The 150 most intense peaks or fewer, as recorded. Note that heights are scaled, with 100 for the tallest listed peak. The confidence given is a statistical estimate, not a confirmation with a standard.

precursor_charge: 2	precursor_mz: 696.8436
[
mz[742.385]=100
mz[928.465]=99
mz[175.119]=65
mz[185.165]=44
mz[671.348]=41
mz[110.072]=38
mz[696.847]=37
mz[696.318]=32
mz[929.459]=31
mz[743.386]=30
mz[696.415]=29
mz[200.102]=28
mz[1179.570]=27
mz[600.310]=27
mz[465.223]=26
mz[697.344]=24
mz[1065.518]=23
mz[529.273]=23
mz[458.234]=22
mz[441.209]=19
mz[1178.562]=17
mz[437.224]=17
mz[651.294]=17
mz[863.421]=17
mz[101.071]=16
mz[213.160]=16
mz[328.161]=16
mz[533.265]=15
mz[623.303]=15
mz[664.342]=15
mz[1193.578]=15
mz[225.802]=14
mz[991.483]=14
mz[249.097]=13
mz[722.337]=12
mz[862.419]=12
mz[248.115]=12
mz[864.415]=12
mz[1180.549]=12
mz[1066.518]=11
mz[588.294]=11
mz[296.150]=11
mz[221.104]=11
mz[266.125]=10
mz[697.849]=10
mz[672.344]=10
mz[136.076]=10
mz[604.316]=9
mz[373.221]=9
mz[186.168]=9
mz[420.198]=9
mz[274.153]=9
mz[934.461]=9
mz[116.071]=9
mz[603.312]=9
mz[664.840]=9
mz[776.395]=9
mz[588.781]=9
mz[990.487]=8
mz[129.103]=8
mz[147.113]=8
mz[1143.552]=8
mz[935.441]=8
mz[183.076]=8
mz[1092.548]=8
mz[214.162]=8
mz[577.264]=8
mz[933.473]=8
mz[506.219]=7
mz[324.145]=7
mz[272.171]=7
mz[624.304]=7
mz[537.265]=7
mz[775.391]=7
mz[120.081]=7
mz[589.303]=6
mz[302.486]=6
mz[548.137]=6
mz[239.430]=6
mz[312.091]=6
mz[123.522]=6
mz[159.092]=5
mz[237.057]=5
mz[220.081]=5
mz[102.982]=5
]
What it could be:
1. AQQHWAAAAPADR (prob. 99%)
PTMs: none
Calculated monoisotopic mass: 1391.6694 Da
Precursor mass error: +2.3 ppm
Bonds covered: 9 of 12
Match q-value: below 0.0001
Observed mass: 1391.673 Da
Residues the ladder does not order: A1-Q2, P10-D12
Labelled peaks:
175.119  y1
458.234  y4
529.273  y5
600.310  y6
671.348  y7
742.385  y8
928.465  y9
1065.518  y10
533.265  y10^2
1193.578  y11
200.102  b2
328.161  b3
465.223  b4
651.294  b5
722.337  b6
935.441  b9
441.209  y4-NH3
588.294  y11-H2O^2
588.781  y11-NH3^2
183.076  b2-NH3
437.224  a4
623.303  a5
266.125  int. QH
296.150  int. HW-CO
324.145  int. HW
101.071  immonium Q
110.072  immonium H
159.092  immonium W
624.304  a5 iso1
743.386  y8 iso1
1066.518  y10 iso1
Likely also present: LVSTGASTATETPR [z=2] - b2 213.160, y2 272.171, y3 373.221, y5 603.312, y7 775.391, y10 990.487, y12 1178.562

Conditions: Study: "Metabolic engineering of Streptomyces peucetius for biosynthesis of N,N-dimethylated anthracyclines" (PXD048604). Source species: Streptomyces peucetius subsp. caesius. Enzymatic digestion was performed using trypsin. Mass spectrometer: Q Exactive HF. Fragmentation method: HCD.